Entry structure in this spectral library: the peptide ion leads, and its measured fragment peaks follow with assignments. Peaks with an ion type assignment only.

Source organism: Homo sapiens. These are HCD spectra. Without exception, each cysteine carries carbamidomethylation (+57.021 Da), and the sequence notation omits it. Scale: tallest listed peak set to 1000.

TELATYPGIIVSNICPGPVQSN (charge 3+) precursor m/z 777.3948
1059.563   144 = b10; 1041.548   100 = b10-H2O;
946.491   254 = b9; 928.470   131 = b9-H2O;
858.374   407 = y8; 841.353   89 = y8-NH3;
840.365   46 = y8-H2O; 833.395   119 = b8;
815.392   111 = b8-H2O; 698.344   1000 = y7;
679.327   250 = b6; 661.318   333 = b6-H2O;
601.290   85 = y6; 544.265   163 = y5;
527.249   45 = y5-NH3; 516.259   130 = b5;
498.260   150 = b5-H2O; 480.317   97 = int(PGIIV);
479.260   269 = int(PGPVQ); 415.216   141 = b4;
381.248   131 = int(PGII); 351.202   195 = int(PGPV);
348.151   272 = y3; 344.181   249 = b3;
331.126   121 = y3-NH3; 330.139   256 = y3-H2O;
325.187   146 = int(PVQ); 315.166   104 = int(SNI);
315.111   85 = int(CPG); 297.155   46 = int(SNI-H2O);
268.164   211 = int(PGI); 252.133   112 = int(PGP);
243.133   104 = int(EL); 231.097   690 = b2;
228.133   83 = int(NI); 220.092   585 = y2;
216.097   106 = int(QS); 215.138   128 = int(EL-CO);
203.102   332 = a2; 203.066   335 = y2-NH3;
202.081   154 = y2-H2O; 197.128   140 = int(PV);
169.133   198 = int(PV-CO); 155.081   229 = int(PG);
136.075   206 = imm(Y); 133.060   640 = y1;
133.043   126 = imm(C(cam)); 127.086   80 = int(PG-CO);
102.055   157 = imm(E); 101.071   115 = imm(Q)
Assignment confidence: 99%

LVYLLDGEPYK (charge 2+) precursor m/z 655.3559
1097.542   307 = y9; 934.492   222 = y8;
821.402   519 = y7; 708.319   350 = y6;
593.292   322 = y5; 407.228   629 = y3;
389.216   32 = y3-H2O; 376.222   320 = b3;
310.175   106 = y2; 284.124   27 = int(GEP);
277.154   159 = int(YL); 263.137   63 = int(VY);
261.121   64 = int(PY); 249.159   370 = int(YL-CO);
235.143   35 = int(VY-CO); 233.128   134 = int(PY-CO);
213.159   397 = b2; 185.165   1000 = a2;
147.113   131 = y1; 136.076   624 = imm(Y);
130.087   19 = y1-NH3; 129.102   118 = y1-H2O
Assignment confidence: 99%

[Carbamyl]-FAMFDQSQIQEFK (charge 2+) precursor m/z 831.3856
1269.609   177 = y10; 1122.540   185 = y9;
1105.523   25 = y9-NH3; 1007.519   84 = y8;
990.496   118 = y8-NH3; 989.512   39 = y8-H2O;
879.458   235 = y7; 792.421   85 = y6;
664.367   152 = y5; 551.282   204 = y4;
534.256   163 = y4-NH3; 533.270   122 = y4-H2O;
495.255   24 = y8-H2O++; 478.193   39 = int(FDQS);
465.182   49 = int(AMFD); 459.182   42 = int(DQSQ);
457.242   26 = int(QSQI); 423.223   110 = y3;
405.213   123 = y3-H2O; 405.176   40 = int(QEF);
394.143   73 = int(MFD); 393.159   207 = b3;
391.161   66 = int(FDQ); 371.192   34 = int(IQE);
365.164   33 = a3; 350.153   44 = int(AMF);
331.126   24 = int(DQS); 313.115   24 = int(DQS-H2O);
294.181   236 = y2; 279.116   59 = int(MF);
276.170   50 = y2-H2O; 263.102   73 = int(FD);
262.119   1000 = b2; 258.108   62 = int(QE);
251.121   113 = int(MF-CO); 244.093   55 = int(DQ);
242.150   21 = int(QI); 234.123   26 = a2;
216.098   70 = int(QS); 203.085   53 = int(AM);
191.082   620 = b1; 175.090   51 = int(AM-CO);
163.087   294 = a1; 147.113   151 = y1;
130.086   80 = y1-NH3; 129.102   106 = y1-H2O;
120.081   314 = imm(F)
Assignment confidence: 99%

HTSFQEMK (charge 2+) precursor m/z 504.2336
870.401   743 = y7; 861.352   60 = b7;
852.394   54 = y7-H2O; 843.341   157 = b7-H2O;
769.355   494 = y6; 730.312   383 = b6;
712.303   422 = b6-H2O; 702.316   51 = a6;
682.320   205 = y5; 601.271   228 = b5;
583.258   71 = b5-H2O; 535.252   44 = y4;
518.228   52 = y4-NH3; 495.228   1000 = parent-H2O++;
492.206   69 = int(SFQE); 473.214   193 = b4;
464.210   84 = int(TSFQ); 455.206   90 = b4-H2O;
445.220   39 = a4; 407.195   87 = y3;
389.184   156 = y3-H2O; 363.164   85 = int(SFQ);
326.146   36 = b3; 308.132   44 = b3-H2O;
278.153   515 = y2; 276.135   73 = int(FQ);
258.108   68 = int(QE); 239.114   546 = b2;
221.103   49 = b2-H2O; 211.119   219 = a2;
147.113   432 = y1
Assignment confidence: 99%